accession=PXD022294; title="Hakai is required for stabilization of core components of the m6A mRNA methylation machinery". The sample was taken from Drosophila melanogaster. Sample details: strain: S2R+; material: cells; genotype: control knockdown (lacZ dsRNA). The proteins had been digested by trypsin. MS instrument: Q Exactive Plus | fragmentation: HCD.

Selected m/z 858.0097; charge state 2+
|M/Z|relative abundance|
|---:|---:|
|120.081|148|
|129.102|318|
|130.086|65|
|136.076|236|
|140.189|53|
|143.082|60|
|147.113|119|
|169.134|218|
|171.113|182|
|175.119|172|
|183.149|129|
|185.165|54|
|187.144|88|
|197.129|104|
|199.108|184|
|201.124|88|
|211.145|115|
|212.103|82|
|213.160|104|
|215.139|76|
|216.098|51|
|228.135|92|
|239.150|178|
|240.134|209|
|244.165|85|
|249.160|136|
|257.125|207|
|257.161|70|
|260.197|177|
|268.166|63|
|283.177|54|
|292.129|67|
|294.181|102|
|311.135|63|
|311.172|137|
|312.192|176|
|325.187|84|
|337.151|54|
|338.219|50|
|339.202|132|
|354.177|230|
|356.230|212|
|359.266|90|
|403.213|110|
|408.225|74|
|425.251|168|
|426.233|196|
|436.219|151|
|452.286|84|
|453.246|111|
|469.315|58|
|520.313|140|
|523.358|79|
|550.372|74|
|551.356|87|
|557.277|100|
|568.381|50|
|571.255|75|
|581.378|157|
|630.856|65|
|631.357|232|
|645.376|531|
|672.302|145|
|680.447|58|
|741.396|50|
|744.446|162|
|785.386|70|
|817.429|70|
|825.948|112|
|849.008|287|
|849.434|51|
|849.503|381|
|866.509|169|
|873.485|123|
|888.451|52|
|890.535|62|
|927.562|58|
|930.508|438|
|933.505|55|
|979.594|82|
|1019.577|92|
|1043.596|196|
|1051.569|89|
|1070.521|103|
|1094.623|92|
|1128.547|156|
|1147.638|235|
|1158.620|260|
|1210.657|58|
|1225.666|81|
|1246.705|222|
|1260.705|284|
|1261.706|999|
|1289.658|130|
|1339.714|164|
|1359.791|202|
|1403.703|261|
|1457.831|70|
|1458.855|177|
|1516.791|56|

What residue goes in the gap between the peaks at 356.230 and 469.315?
The two peaks differ by 113.085; this matches leucine or isoleucine (L/I), residue mass 113.084.

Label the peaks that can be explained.
ion	m/z
y1	147.113
y2	260.197
y3	359.266
y8	890.535
y9	1019.577
y10	1147.638
y11	1246.705
y12	1359.791
y13	1458.855
b2	257.161
b3	356.230
b4	469.315
b5	568.381
y1-H2O	129.102
y1-NH3	130.086
b2-H2O	239.150
b2-NH3	240.134
b3-H2O	338.219
b3-NH3	339.202
b4-NH3	452.286
b5-H2O	550.372
b5-NH3	551.356
b11-H2O	1225.666
precursor-H2O^2	849.008
precursor-NH3^2	849.503
imm. F	120.081

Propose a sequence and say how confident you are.
QKVLVQEAAEFLVLK
Match confidence: 0.99
Also possible: n/a
Apparently also in the isolation window: TPINMDLGEVPIM[Oxidation]LR, charge 2, m/z 857.94; its peaks: y1 175.119, b2 199.108, b3 312.192, b4 426.233, b5 557.277, y5 645.376, b6 672.302, y6 744.446, b7 785.386, y7 873.485, y8 930.508, y9 1043.596, b10 1070.521, y10 1158.620, y11 1289.658, y12 1403.703, y13 1516.791